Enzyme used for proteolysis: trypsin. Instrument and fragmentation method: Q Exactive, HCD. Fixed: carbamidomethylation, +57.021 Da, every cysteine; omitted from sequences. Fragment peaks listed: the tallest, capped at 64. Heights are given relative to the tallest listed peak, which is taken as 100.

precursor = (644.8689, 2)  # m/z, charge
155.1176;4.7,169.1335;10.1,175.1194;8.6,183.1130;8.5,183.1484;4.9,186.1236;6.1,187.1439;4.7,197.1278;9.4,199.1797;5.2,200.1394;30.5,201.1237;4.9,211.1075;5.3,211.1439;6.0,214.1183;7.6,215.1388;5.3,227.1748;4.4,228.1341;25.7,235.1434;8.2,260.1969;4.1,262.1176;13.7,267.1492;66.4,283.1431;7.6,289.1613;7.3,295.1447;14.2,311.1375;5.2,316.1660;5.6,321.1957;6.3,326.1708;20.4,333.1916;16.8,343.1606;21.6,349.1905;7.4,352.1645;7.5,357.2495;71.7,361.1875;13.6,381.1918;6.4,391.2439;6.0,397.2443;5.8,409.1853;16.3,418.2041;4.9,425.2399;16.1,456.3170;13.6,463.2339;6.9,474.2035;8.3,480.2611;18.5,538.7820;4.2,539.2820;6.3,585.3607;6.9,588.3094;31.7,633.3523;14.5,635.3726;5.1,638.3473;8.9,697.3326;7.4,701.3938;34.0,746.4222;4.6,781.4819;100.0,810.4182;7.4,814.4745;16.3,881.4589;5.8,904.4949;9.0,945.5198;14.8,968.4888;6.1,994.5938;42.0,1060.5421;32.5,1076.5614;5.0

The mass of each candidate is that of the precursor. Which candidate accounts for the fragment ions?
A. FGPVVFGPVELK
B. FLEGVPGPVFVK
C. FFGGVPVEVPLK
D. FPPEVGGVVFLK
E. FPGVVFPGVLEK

Candidate C, FFGGVPVEVPLK.

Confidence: 99%
Ions assigned: 214.12 (int GGV) | 260.20 (y2) | 262.12 (int FGG) | 267.15 (a2) | 295.14 (b2) | 326.17 (int PVE) | 352.16 (b3) | 357.25 (y3) | 361.19 (int FGGV) | 381.19 (a4) | 391.24 (y7²⁺) | 409.19 (b4) | 425.24 (int VPVE) | 456.32 (y4) | 585.36 (y5) | 635.37 (int PVEVPL) | 781.48 (y7) | 994.59 (y10)
Likely interfering peptide: NLDMILGLENR, charge 2, m/z 644.34; its peaks: 175.12 (y1) | 228.13 (b2) | 289.16 (y2) | 343.16 (b3) | 418.20 (y3) | 474.20 (b4) | 588.31 (y5) | 701.39 (y6) | 814.47 (y7) | 945.52 (y8) | 1060.54 (y9)